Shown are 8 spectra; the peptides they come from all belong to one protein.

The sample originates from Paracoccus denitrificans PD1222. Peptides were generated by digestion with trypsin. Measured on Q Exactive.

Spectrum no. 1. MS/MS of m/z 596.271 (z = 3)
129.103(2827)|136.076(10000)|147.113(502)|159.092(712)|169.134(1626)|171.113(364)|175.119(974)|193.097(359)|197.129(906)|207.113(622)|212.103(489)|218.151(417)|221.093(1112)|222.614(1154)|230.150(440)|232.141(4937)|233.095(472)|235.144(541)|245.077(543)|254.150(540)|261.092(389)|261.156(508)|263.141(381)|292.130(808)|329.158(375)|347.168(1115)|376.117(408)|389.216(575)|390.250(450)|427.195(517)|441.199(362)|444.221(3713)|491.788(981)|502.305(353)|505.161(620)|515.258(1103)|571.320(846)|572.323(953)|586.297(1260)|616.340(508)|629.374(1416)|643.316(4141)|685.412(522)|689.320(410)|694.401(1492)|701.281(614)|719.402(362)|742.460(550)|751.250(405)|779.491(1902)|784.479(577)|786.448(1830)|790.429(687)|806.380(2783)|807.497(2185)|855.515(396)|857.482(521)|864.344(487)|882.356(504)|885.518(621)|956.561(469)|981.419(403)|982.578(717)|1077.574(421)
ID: MEDEITYVYGAAPDGR
Estimated probability: 99%
Peaks accounted for:
175.119 y1+
232.141 y2+
347.168 y3+
444.221 y4+
222.614 y4++
515.258 y5+
586.297 y6+
643.316 y7+
806.380 y8+
261.092 b2+
376.117 b3+
505.161 b4+
882.356 b7+
981.419 b8+
329.158 y3-H2O+
427.195 y4-NH3+
701.281 b6-H2O+
864.344 b7-H2O+
233.095 a2+
193.097 internal YG-CO
221.093 internal YG
235.144 internal YV-CO
245.077 internal ED
263.141 internal YV
292.130 internal YGA
136.076 Y immonium
Looks chimeric with: LAQRPAGIPVGLNIGANK (3+, m/z 597.02): y1+ 147.113, y2+ 261.156, y4+ 389.216, y6+ 616.340, b7+ 694.401, y8+ 786.448, y9+ 885.518

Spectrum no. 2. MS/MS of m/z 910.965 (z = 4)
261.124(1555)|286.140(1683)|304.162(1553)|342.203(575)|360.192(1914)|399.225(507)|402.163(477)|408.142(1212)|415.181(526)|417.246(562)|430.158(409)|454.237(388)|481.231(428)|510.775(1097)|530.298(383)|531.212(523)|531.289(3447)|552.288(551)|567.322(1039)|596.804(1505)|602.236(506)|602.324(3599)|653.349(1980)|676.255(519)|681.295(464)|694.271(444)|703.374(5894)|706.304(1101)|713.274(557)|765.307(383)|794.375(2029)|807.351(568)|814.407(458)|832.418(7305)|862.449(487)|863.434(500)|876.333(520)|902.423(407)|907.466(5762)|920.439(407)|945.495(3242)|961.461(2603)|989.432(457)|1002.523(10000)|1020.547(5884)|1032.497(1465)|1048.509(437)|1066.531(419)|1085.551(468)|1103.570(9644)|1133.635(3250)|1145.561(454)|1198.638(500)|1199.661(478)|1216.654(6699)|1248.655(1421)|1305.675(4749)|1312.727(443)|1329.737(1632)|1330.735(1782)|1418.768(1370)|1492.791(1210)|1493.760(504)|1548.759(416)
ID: GAEANHTLILIDGIEATGGADEYILTGLETANIER
Estimated probability: 99%
Peaks accounted for:
304.162 y2+
417.246 y3+
531.289 y4+
602.324 y5+
703.374 y6+
832.418 y7+
945.495 y8+
1002.523 y9+
1103.570 y10+
552.288 y10++
1216.654 y11+
1329.737 y12+
1492.791 y13+
681.295 b7+
794.375 b8+
907.466 b9+
454.237 b9++
1020.547 b10+
510.775 b10++
1133.635 b11+
567.322 b11++
1248.655 b12+
1305.675 b13+
653.349 b13++
1418.768 b14+
814.407 y7-H2O+
1085.551 y10-H2O+
1198.638 y11-H2O+
1312.727 y12-NH3+
286.140 internal IDG
342.203 internal LID
399.225 internal LIDG
408.142 internal DEY
415.181 internal DGIE
1330.735 y12+ iso1

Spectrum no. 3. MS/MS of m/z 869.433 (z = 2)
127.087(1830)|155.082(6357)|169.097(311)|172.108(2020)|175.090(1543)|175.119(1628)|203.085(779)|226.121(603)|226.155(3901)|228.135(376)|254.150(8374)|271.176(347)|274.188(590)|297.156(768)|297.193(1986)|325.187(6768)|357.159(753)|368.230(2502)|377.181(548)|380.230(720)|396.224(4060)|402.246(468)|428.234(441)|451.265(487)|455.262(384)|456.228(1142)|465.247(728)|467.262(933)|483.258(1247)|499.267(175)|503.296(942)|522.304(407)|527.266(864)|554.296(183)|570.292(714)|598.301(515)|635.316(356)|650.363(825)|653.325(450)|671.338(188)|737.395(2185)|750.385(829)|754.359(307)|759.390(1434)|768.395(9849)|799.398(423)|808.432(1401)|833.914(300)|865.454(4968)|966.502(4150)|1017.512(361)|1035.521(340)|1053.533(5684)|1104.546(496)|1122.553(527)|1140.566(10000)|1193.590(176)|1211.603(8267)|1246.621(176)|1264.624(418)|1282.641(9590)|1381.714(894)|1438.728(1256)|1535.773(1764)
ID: AMPGVAASSTGASFTQVR
Estimated probability: 99%
Peaks accounted for:
175.119 y1+
274.188 y2+
402.246 y3+
503.296 y4+
650.363 y5+
737.395 y6+
808.432 y7+
865.454 y8+
966.502 y9+
1053.533 y10+
1140.566 y11+
1211.603 y12+
1282.641 y13+
1381.714 y14+
1438.728 y15+
1535.773 y16+
768.395 y16++
833.914 y17++
203.085 b2+
357.159 b4+
456.228 b5+
527.266 b6+
598.301 b7+
1035.521 y10-H2O+
1122.553 y11-H2O+
1193.590 y12-H2O+
1264.624 y13-H2O+
759.390 y16-H2O++
754.359 b9-H2O+
175.090 a2+
428.234 a5+
499.267 a6+
127.087 internal PG-CO
155.082 internal PG
228.135 internal QV
254.150 internal PGV
325.187 internal PGVA
377.181 internal FTQ
396.224 internal PGVAA
483.258 internal PGVAAS

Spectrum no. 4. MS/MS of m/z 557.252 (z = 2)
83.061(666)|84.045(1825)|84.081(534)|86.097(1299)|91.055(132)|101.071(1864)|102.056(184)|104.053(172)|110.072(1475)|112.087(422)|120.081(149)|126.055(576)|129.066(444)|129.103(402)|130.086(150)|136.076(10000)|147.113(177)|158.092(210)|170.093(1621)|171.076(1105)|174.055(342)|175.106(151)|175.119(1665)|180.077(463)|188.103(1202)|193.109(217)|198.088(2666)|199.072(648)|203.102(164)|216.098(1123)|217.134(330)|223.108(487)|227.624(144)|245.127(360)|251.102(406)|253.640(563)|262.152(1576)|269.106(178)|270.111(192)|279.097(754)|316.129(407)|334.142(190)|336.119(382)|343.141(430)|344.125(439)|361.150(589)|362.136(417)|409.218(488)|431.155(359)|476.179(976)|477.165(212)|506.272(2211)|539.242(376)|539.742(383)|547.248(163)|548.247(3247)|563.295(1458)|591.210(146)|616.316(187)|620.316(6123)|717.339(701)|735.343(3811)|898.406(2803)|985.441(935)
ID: QSYDGGPFSR
Estimated probability: 99%
Peaks accounted for:
175.119 y1+
262.152 y2+
409.218 y3+
506.272 y4+
563.295 y5+
620.316 y6+
735.343 y7+
898.406 y8+
985.441 y9+
216.098 b2+
158.092 y1-NH3+
245.127 y2-NH3+
717.339 y7-H2O+
198.088 b2-H2O+
199.072 b2-NH3+
361.150 b3-H2O+
362.136 b3-NH3+
476.179 b4-H2O+
477.165 b4-NH3+
591.210 b6-NH3+
101.071 a1+
188.103 a2+
548.247 p-H2O++
223.108 internal SY-CO
251.102 internal SY
279.097 internal YD
336.119 internal YDG
84.045 Q-NH3 immonium
112.087 R-NH3 immonium
120.081 F immonium
136.076 Y immonium

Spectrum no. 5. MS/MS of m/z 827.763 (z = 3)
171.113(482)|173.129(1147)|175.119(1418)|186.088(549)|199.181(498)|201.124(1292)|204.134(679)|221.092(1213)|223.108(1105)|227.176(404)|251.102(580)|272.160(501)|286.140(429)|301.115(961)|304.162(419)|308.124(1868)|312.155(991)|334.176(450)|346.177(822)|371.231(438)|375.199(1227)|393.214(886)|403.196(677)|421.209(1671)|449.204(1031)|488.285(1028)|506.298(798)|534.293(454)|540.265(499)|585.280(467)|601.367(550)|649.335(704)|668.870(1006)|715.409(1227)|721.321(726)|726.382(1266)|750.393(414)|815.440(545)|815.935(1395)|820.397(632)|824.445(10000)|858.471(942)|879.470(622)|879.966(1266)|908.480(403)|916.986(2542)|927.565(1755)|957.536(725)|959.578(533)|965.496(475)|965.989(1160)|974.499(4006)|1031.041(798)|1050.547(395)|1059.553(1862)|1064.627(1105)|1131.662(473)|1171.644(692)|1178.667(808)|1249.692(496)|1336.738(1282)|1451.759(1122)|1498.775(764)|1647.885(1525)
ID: LSYGLDGQPVDSANHVLNLLAER
Estimated probability: 99%
Peaks accounted for:
175.119 y1+
304.162 y2+
375.199 y3+
488.285 y4+
601.367 y5+
715.409 y6+
927.565 y8+
1064.627 y9+
1178.667 y10+
1336.738 y12+
668.870 y12++
1451.759 y13+
726.382 y13++
1647.885 y15+
824.445 y15++
916.986 y17++
974.499 y18++
1031.041 y19++
1059.553 y20++
201.124 b2+
421.209 b4+
534.293 b5+
815.440 y15-H2O++
815.935 y15-NH3++
879.470 y16-H2O++
879.966 y16-NH3++
908.480 y17-NH3++
965.496 y18-H2O++
965.989 y18-NH3++
1050.547 y20-H2O++
346.177 b3-H2O+
403.196 b4-H2O+
173.129 a2+
393.214 a4+
506.298 a5+
171.113 internal GL
186.088 internal GQ
199.181 internal LL-CO
221.092 internal YG
223.108 internal SY-CO
227.176 internal LL
251.102 internal SY
286.140 internal GLD
301.115 internal DGQ
308.124 internal SYG
312.155 internal PVD
334.176 internal YGL
449.204 internal YGLD

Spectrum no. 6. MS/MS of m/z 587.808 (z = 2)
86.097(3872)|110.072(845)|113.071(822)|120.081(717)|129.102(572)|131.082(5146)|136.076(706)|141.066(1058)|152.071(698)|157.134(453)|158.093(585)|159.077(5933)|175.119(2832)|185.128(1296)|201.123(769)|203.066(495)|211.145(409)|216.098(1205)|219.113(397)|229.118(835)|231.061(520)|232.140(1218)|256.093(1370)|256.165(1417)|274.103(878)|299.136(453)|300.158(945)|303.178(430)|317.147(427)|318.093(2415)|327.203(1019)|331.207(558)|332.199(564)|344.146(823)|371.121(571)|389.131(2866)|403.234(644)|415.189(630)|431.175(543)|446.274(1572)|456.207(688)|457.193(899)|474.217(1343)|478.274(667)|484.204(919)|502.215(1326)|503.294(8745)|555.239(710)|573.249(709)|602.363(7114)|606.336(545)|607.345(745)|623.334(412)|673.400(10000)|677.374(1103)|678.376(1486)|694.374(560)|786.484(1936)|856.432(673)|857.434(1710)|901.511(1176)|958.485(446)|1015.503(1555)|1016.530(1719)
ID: ASDDLAVGGTLR
Estimated probability: 99%
Peaks accounted for:
175.119 y1+
446.274 y4+
503.294 y5+
602.363 y6+
673.400 y7+
786.484 y8+
901.511 y9+
1016.530 y10+
159.077 b2+
274.103 b3+
389.131 b4+
502.215 b5+
573.249 b6+
158.093 y1-NH3+
141.066 b2-H2O+
256.093 b3-H2O+
371.121 b4-H2O+
484.204 b5-H2O+
555.239 b6-H2O+
131.082 a2+
474.217 a5+
157.134 internal LA-CO
185.128 internal LA
201.123 internal DL-CO
203.066 internal SD
216.098 internal GGT
229.118 internal DL
231.061 internal DD
300.158 internal DLA
318.093 internal SDD
344.146 internal DDL
431.175 internal SDDL
86.097 L/I immonium

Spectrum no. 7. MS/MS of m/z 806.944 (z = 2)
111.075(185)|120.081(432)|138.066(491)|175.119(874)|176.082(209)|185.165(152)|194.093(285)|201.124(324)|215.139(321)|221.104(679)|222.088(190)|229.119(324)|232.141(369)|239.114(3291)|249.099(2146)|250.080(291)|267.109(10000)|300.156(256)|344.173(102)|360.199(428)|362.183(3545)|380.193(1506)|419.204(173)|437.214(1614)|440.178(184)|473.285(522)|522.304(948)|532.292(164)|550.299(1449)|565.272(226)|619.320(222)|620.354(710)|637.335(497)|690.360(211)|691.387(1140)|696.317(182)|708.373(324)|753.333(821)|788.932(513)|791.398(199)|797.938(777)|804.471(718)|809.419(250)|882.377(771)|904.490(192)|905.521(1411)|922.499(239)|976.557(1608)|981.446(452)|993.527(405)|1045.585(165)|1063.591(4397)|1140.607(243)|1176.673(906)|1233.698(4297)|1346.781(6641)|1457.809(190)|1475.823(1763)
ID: HELGLSATLAFLQGR
Estimated probability: 99%
Peaks accounted for:
175.119 y1+
232.141 y2+
360.199 y3+
473.285 y4+
620.354 y5+
691.387 y6+
804.471 y7+
905.521 y8+
976.557 y9+
1063.591 y10+
1176.673 y11+
1233.698 y12+
1346.781 y13+
1475.823 y14+
267.109 b2+
380.193 b3+
437.214 b4+
550.299 b5+
637.335 b6+
708.373 b7+
809.419 b8+
922.499 b9+
1140.607 b11+
1045.585 y10-H2O+
1457.809 y14-H2O+
249.099 b2-H2O+
362.183 b3-H2O+
419.204 b4-H2O+
619.320 b6-H2O+
690.360 b7-H2O+
791.398 b8-H2O+
904.490 b9-H2O+
239.114 a2+
522.304 a5+
797.938 p-H2O++
201.124 internal LS
215.139 internal TL
300.156 internal ELG
120.081 F immonium
Looks chimeric with: VGNEGVITVEENKGMETEVEVVEGMQFDR (4+, m/z 806.88): y4+ 565.272, y5+ 696.317, y6+ 753.333, y7+ 882.377, y8+ 981.446

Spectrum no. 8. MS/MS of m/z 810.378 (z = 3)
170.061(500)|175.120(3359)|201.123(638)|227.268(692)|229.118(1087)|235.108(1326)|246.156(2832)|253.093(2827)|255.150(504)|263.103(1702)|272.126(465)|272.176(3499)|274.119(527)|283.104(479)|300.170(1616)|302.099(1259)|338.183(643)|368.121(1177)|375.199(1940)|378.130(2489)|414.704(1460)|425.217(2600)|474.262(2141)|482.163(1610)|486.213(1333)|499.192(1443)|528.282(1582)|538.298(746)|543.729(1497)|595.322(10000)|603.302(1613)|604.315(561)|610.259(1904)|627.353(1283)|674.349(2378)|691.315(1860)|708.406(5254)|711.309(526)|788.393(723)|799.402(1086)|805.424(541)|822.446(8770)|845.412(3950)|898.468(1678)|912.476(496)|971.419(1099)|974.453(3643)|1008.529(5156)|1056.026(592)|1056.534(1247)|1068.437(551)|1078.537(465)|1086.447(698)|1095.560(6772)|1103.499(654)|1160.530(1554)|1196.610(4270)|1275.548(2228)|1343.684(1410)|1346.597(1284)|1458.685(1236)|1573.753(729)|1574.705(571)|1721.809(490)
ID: HDDNKVFDDFTSWNLGLSYR
Estimated probability: 99%
Peaks accounted for:
175.120 y1+
338.183 y2+
425.217 y3+
538.298 y4+
595.322 y5+
708.406 y6+
822.446 y7+
1008.529 y8+
1095.560 y9+
1196.610 y10+
1343.684 y11+
253.093 b2+
368.121 b3+
482.163 b4+
610.259 b5+
971.419 b8+
486.213 b8++
1086.447 b9+
543.729 b9++
711.309 b12++
805.424 y7-NH3+
1078.537 y9-NH3+
691.315 b6-H2O+
1068.437 b9-H2O+
201.123 internal LS
235.108 internal FD-CO
263.103 internal FD
274.119 internal SW
378.130 internal FDD

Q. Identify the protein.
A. TonB-dependent receptor (Pden_1368, A1B1S5).

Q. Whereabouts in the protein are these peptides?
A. AMPGVAASSTGASFTQVR (75-92), GAEANHTLILIDGIEATGGADEYILTGLETANIER (95-129), ASDDLAVGGTLR (225-236), QSYDGGPFSR (299-308), LSYGLDGQPVDSANHVLNLLAER (318-340), HDDNKVFDDFTSWNLGLSYR (378-397), MEDEITYVYGAAPDGR (466-481), HELGLSATLAFLQGR (533-547).

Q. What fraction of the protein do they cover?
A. 24% (149 of 627 residues).